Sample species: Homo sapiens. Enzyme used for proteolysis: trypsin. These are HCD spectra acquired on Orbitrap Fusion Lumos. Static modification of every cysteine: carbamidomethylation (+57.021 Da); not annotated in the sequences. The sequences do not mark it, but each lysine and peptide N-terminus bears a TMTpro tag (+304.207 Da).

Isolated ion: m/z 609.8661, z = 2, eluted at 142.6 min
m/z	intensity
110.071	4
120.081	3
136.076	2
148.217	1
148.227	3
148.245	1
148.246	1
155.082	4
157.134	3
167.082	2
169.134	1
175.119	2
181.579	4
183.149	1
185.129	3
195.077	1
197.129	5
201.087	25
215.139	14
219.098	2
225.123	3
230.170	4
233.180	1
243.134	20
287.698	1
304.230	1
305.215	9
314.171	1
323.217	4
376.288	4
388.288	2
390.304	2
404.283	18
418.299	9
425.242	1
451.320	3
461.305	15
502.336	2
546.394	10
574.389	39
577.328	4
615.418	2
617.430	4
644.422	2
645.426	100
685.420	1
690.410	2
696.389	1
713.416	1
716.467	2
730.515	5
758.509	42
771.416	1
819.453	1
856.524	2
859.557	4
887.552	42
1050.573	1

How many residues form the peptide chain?
Residue count: 9.

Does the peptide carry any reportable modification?
Negative.

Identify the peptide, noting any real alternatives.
{"VGLALELEA": 0.99}

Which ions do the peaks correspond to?
LA-CO internal at 157.134, LA internal at 185.129, y2-H2O at 201.087, LE-CO internal at 215.139, y2 at 219.098, LE-H2O internal at 225.123, LE internal at 243.134, whole tag at 305.215, y3-H2O at 314.171, a1 at 376.288, b1 at 404.283, b2 at 461.305, a3 at 546.394, b3 at 574.389, a4 at 617.430, b4 at 645.426, a5 at 730.515, b5 at 758.509, a6 at 859.557, b6 at 887.552

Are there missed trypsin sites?
No missed cleavages.

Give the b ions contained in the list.
b1, b2, b3, b4, b5 and b6.

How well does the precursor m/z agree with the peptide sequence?
From the calculated m/z, 609.8669, an error of -1.3 ppm follows.

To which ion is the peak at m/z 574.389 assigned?
Peak m/z 574.389 -> b3: the first 3 residues (VGL), charge 1+.